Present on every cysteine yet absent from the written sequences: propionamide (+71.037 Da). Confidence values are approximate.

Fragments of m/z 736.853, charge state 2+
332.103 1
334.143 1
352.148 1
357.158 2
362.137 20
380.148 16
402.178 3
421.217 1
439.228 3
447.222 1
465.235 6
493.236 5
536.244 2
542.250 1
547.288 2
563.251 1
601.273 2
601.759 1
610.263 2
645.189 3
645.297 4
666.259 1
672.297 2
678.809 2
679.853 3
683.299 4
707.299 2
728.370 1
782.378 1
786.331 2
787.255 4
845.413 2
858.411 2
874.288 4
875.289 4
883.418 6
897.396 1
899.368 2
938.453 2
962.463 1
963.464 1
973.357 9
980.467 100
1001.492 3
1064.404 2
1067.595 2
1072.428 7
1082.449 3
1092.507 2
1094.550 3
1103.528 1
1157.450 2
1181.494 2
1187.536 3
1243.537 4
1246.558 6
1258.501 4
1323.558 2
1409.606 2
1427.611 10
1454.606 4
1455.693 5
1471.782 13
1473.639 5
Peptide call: ESYIPTVEDTYR 0.99
Modified residues: none | Calculated mass: 1471.6831 Da | Protein: GTP-binding protein Di-Ras2 (DIRAS2, Q96HU8) | Taxon: Homo sapiens | Measured neutral mass: 1471.691 Da | Residues the ladder does not order: E1-Y3, E8-D9, T10-R12
Peak assignments:
332.103 1 n/a
334.143 1 n/a
352.148 1 a3
357.158 2 n/a
362.137 20 b3-H2O
380.148 16 b3
402.178 3 n/a
421.217 1 y3-H2O
439.228 3 y3
447.222 1 n/a
465.235 6 a4
493.236 5 b4
536.244 2 y4-H2O
542.250 1 int. PTVED
547.288 2 y9^2
563.251 1 n/a
601.273 2 n/a
601.759 1 n/a
610.263 2 n/a
645.189 3 n/a
645.297 4 n/a
666.259 1 n/a
672.297 2 n/a
678.809 2 n/a
679.853 3 n/a
683.299 4 y5
707.299 2 n/a
728.370 1 n/a
782.378 1 y6
786.331 2 n/a
787.255 4 n/a
845.413 2 n/a
858.411 2 n/a
874.288 4 n/a
875.289 4 n/a
883.418 6 y7
897.396 1 n/a
899.368 2 n/a
938.453 2 n/a
962.463 1 y8-H2O
963.464 1 y8-NH3
973.357 9 n/a
980.467 100 y8
1001.492 3 n/a
1064.404 2 n/a
1067.595 2 n/a
1072.428 7 n/a
1082.449 3 n/a
1092.507 2 n/a
1094.550 3 n/a
1103.528 1 n/a
1157.450 2 n/a
1181.494 2 n/a
1187.536 3 n/a
1243.537 4 n/a
1246.558 6 n/a
1258.501 4 n/a
1323.558 2 n/a
1409.606 2 n/a
1427.611 10 n/a
1454.606 4 n/a
1455.693 5 n/a
1471.782 13 n/a
1473.639 5 n/a

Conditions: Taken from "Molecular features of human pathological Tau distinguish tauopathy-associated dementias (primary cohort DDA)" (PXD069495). The biological material was derived from Homo sapiens. Recorded for this sample: material: cerebral cortex; clinical group: Alzheimer disease; extract: sarkosyl-insoluble fraction. Protein cleavage by trypsin. Instrument for these spectra: timsTOF Pro.